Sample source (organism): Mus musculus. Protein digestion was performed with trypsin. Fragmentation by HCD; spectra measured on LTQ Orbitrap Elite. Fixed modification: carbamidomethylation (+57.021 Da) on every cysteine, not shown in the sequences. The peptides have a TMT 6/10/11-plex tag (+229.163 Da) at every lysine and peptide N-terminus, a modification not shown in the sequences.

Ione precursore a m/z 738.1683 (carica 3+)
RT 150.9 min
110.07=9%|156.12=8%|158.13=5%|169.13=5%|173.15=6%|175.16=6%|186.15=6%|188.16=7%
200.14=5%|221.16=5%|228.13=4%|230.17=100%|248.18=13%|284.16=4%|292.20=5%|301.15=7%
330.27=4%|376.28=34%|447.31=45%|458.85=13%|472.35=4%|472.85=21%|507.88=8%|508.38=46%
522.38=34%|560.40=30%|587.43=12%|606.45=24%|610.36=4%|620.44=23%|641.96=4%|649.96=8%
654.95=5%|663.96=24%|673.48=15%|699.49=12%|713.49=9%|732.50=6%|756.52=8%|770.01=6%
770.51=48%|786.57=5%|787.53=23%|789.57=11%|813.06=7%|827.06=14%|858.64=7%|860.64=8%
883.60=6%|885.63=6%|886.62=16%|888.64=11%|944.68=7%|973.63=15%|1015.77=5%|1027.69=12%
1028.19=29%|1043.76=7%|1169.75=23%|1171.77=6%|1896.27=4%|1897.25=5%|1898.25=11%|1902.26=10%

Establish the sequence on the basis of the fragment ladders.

For precursor m/z 738.1683 and charge 3+: neutral mass 2211.483 Da.

y series, C-terminal residue first, counted from water plus a proton (19.018):
y1 376.28: +357.26 = K(+229.16)
y2 447.31: +71.03 = A
y3 560.40: +113.09 = L/I
y4 673.48: +113.08 = L/I
y5 787.53: +114.05 = N
y7 973.63: +186.10 = a gap that may be S + V (this step gives no order)
y9 1169.75: +196.12 = a gap that may be P + V (this step gives no order)
Beyond the last y ion, up to the whole peptide (MH+): 1042.74 = a stretch of undetermined residues

With a proton (1.007) as the starting point, the b ladder from the N-terminus reads:
b1 587.43: +586.42 = K(+229.16) with the terminal +229.16
b2 944.68: +357.25 = K(+229.16)
b3 1043.76: +99.08 = V

Partial sequence: KKV<196.12><186.10>NLLAK. L is written for L/I.

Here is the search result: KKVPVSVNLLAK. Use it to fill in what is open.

196.12: PV, 196.121 by calculation
186.10: SV, 186.100 by calculation
Calculated mass 2211.485 Da; observed 2211.483 Da.

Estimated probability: 99%
Assigned peaks:
- 376.28: y1
- 447.31: y2
- 560.40: y3
- 673.48: y4
- 787.53: y5
- 973.63: y7
- 1169.75: y9
- 587.43: b1
- 944.68: b2
- 472.85: b2^2
- 1043.76: b3
- 522.38: b3^2
- 620.44: b5^2
- 663.96: b6^2
- 713.49: b7^2
- 770.51: b8^2
- 827.06: b9^2
- 883.60: b10^2
- 654.95: b6-H2O^2
- 1015.77: a3
- 732.50: parent-NH3^3
- 200.14: int(NL-CO)
- 228.13: int(NL)
- 284.16: int(PVS)
- 301.15: int(SVN)
- 610.36: int(PVSVNL)
- 230.17: cleaved tag